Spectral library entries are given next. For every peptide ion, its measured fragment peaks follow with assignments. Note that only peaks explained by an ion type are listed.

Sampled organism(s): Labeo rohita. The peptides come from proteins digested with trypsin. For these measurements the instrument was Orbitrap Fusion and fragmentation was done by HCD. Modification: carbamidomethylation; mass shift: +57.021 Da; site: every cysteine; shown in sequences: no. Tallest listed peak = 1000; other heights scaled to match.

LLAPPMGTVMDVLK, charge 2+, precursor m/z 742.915
129.1010 [73] y(1)-H2O
130.0850 [31] y(1)-NH3
141.1006 [86] internal-AP-CO
147.1113 [91] y(1)
167.1163 [21] internal-PP-CO
169.0956 [72] internal-AP
195.1102 [21] internal-PP
199.1788 [173] a(2)
201.1217 [20] internal-TV
227.1734 [230] b(2)
258.1450 [18] internal-GTV
260.1946 [57] y(2)
282.1813 [19] internal-LAP
298.2112 [39] b(3)
326.1494 [19] internal-PPM
359.2630 [45] y(3)
545.7820 [163] y(10)^2+
594.3075 [1000] y(11)^2+
605.3249 [30] y(5)
862.4621 [115] y(8)
993.4952 [76] y(9)
1090.5546 [289] y(10)
1187.6052 [187] y(11)
1258.6342 [69] y(12)
Assignment confidence: 99%

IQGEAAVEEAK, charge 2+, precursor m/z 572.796
101.0699 [25] imm. Q
102.0538 [31] imm. E
129.1010 [98] y(1)-H2O
147.1116 [60] y(1)
186.0859 [32] internal-QG
201.1216 [39] y(2)-NH3
214.1533 [40] a(2)
218.1482 [91] y(2)
225.1214 [162] b(2)-NH3
242.1479 [313] b(2)
258.1065 [39] internal-GEA
299.1697 [63] b(3)
329.1420 [58] internal-GEAA
329.1815 [40] y(3)-H2O
347.1897 [77] y(3)
371.1907 [25] internal-EAAV
428.2111 [41] b(4)
458.2253 [41] y(4)-H2O
476.2314 [187] y(4)
507.2454 [228] y(10)-H2O^2+
516.2495 [28] y(10)^2+
575.2990 [157] y(5)
646.3361 [162] y(6)
717.3723 [213] y(7)
846.4151 [78] y(8)
903.4343 [1000] y(9)
1014.4647 [208] y(10)-NH3
1031.4935 [78] y(10)
Assignment confidence: 99%

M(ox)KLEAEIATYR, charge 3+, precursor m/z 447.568
102.0541 [182] imm. E
136.0746 [281] imm. Y
158.0915 [77] y(1)-NH3
175.1177 [315] y(1)
276.1355 [66] b(2)
321.1531 [104] y(2)-NH3
338.1799 [153] y(2)
389.2179 [67] b(3)
439.2260 [451] y(3)
492.2514 [131] y(4)-H2O
510.2624 [1000] y(4)
518.2592 [100] b(4)
589.2963 [149] b(5)
623.3445 [306] y(5)
654.3387 [98] b(6)-CH4SO
718.3364 [269] b(6)
Assignment confidence: 99%